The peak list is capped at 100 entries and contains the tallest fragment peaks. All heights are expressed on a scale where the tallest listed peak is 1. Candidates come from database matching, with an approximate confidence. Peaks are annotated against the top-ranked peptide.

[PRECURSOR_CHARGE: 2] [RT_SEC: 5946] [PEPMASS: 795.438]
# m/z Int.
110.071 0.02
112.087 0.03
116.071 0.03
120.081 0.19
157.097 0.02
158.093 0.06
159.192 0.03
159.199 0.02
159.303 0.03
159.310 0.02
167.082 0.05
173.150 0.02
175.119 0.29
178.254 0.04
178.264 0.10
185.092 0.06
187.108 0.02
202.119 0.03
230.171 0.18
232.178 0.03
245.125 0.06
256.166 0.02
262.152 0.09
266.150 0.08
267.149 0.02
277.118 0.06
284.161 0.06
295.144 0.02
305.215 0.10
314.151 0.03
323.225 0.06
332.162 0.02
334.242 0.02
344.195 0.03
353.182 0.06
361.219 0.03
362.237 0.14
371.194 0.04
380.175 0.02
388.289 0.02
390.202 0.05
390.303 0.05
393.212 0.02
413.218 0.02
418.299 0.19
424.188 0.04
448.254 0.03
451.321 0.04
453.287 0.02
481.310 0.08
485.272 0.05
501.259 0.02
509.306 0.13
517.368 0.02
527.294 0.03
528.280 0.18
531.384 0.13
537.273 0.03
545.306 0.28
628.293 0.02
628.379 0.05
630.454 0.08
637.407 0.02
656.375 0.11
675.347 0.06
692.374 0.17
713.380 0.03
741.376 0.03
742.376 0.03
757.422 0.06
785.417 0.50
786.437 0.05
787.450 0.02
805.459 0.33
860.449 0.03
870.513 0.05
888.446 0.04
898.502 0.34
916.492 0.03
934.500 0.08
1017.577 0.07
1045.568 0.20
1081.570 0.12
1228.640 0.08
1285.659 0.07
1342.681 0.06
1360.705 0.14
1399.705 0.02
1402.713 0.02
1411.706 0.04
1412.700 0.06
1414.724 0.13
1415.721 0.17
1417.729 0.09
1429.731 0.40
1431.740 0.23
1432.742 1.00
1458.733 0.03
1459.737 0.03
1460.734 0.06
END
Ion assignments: 175.119 is y1 +R, 262.152 is y2 +S, 361.219 is y3 +V, 448.254 is y4 +S, 545.306 is y5 +P, 692.374 is y6 +F, 805.459 is y7 +L, 934.500 is y8 +E, 1081.570 is y9 +F, 1228.640 is y10 +F, 362.237 is b1 +(+304.21)-G, 509.306 is b2 +F, 656.375 is b3 +F, 785.417 is b4 +E, 898.502 is b5 +L, 1045.568 is b6 +F, 158.093 is y1-NH3, 245.125 is y2-NH3, 344.195 is y3-NH3, 527.294 is y5-H2O, 528.280 is y5-NH3, 675.347 is y6-NH3, 787.450 is y7-H2O, 916.492 is y8-H2O, 334.242 is a1, 481.310 is a2, 628.379 is a3, 757.422 is a4, 1017.577 is a6, 786.437 is precursor-H2O++, 157.097 is internal PS-CO, 167.082 is internal PS-H2O, 185.092 is internal PS, 187.108 is internal SV, 266.150 is internal PSV-H2O, 267.149 is internal FF-CO, 277.118 is internal FE, 284.161 is internal PSV, 295.144 is internal FF, 314.151 is internal FPS-H2O, 332.162 is internal FPS, 371.194 is internal PSVS, 390.202 is internal FEL, 424.188 is internal FFE, 537.273 is internal FFEL, 112.087 is immonium R-NH3, 120.081 is immonium F, 305.215 is tag ion
Call: (+304.21)-GFFELFPSVSR
Match confidence: confident
Mods: a TMTpro tag on the N-terminus
Theoretical neutral mass: 1588.8574 Da
Explained intensity: 53%
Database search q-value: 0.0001
Precursor neutral mass: 1588.861 Da

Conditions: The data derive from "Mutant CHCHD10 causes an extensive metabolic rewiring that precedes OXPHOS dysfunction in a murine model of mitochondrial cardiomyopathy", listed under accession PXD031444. Biological source: Mus musculus. Experimental condition: material: heart. Proteolysis was carried out with trypsin. Measured on Orbitrap Fusion Lumos (HCD).